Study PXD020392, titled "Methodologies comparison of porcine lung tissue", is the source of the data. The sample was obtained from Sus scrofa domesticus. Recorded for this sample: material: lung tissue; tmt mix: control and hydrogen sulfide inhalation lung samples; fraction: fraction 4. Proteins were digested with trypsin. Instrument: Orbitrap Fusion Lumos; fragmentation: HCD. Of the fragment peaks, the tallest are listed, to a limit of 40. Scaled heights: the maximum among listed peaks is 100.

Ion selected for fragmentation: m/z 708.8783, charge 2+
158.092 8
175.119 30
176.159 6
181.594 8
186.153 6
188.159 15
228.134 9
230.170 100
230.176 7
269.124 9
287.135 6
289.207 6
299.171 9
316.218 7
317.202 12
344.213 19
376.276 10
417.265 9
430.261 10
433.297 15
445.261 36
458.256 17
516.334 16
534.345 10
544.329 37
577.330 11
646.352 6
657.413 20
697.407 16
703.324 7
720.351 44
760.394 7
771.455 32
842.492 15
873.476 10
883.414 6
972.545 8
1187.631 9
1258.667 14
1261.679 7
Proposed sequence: (tmt)-NNFDYTGK(tmt)
Confidence: confident
Lower-ranked matches: nothing close
Molecular formula: C58[13C]8H99N13[15N]2O19; Precursor mass error: -2.1 ppm; Share of listed intensity explained: 46%; Bonds covered: 6 of 7; Observed mass: 1415.742 Da
Explained peaks:
158.092 8 ?
175.119 30 ?
176.159 6 ?
181.594 8 ?
186.153 6 ?
188.159 15 ?
228.134 9 ?
230.170 100 whole tag
230.176 7 ?
269.124 9 ?
287.135 6 ?
289.207 6 ?
299.171 9 ?
316.218 7 a1
317.202 12 ?
344.213 19 b1
376.276 10 y1
417.265 9 ?
430.261 10 a2
433.297 15 y2
445.261 36 ?
458.256 17 b2
516.334 16 y3-H2O
534.345 10 y3
544.329 37 ?
577.330 11 a3
646.352 6 ?
657.413 20 ?
697.407 16 y4
703.324 7 b4-NH3
720.351 44 b4
760.394 7 ?
771.455 32 ?
842.492 15 ?
873.476 10 ?
883.414 6 b5
972.545 8 ?
1187.631 9 ?
1258.667 14 ?
1261.679 7 ?
Likely co-fragmented peptide: (tmt)-SQVINAIGTER [z=2] - y1 175.12, b2 445.26, b3 544.33, y6 646.35, b4 657.41, y7 760.39, b5 771.46, b6 842.49, y8 873.48, y9 972.55